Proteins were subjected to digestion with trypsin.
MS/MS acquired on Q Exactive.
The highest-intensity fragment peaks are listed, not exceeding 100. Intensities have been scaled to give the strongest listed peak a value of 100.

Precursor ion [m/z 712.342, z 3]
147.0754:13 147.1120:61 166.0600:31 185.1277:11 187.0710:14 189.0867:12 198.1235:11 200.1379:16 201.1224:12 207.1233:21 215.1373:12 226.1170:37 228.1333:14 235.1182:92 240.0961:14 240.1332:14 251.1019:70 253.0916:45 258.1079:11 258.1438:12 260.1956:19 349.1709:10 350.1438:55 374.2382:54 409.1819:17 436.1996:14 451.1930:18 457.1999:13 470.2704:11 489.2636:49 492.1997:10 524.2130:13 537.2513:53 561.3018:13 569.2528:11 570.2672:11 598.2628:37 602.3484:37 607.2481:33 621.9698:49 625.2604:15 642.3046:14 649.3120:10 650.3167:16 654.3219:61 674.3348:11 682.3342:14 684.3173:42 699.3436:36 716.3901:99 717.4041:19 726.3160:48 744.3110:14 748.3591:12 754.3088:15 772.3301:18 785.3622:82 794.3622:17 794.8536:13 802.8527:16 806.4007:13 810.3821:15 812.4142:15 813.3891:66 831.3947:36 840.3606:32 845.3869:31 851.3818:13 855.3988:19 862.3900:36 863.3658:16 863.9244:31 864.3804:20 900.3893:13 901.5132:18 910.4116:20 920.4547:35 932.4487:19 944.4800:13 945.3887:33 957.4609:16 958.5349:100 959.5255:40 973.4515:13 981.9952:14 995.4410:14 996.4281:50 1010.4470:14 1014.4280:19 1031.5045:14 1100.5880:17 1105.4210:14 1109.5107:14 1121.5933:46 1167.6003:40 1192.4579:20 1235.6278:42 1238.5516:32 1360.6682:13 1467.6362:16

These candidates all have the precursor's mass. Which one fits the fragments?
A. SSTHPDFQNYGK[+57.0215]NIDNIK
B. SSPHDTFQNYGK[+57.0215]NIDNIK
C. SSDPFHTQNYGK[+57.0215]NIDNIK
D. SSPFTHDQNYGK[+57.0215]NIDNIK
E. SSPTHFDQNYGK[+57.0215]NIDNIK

Answer: B

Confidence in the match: probable, 90%
Identified fragments:
- a2, 147.0754
- y1, 147.1120
- y2, 260.1956
- internal PHD, 350.1438
- y3, 374.2382
- b4, 409.1819
- internal PHDT, 451.1930
- internal NIDN, 457.1999
- internal GK[+57.0215]NI, 470.2704
- y4, 489.2636
- b5, 524.2130
- y9 2+, 561.3018
- internal PHDTF, 598.2628
- y5, 602.3484
- b6-H2O, 607.2481
- y15 3+, 621.9698
- b6, 625.2604
- y16 3+, 654.3219
- y6, 716.3901
- internal PHDTFQ, 726.3160
- b7-H2O, 754.3088
- b7, 772.3301
- y13 2+, 806.4007
- y14-NH3 2+, 855.3988
- y14 2+, 863.9244
- b8, 900.3893
- y7, 901.5132
- y15 2+, 932.4487
- y8, 958.5349
- b9-H2O, 996.4281
- b9, 1014.4280
- y9, 1121.5933
- y10, 1235.6278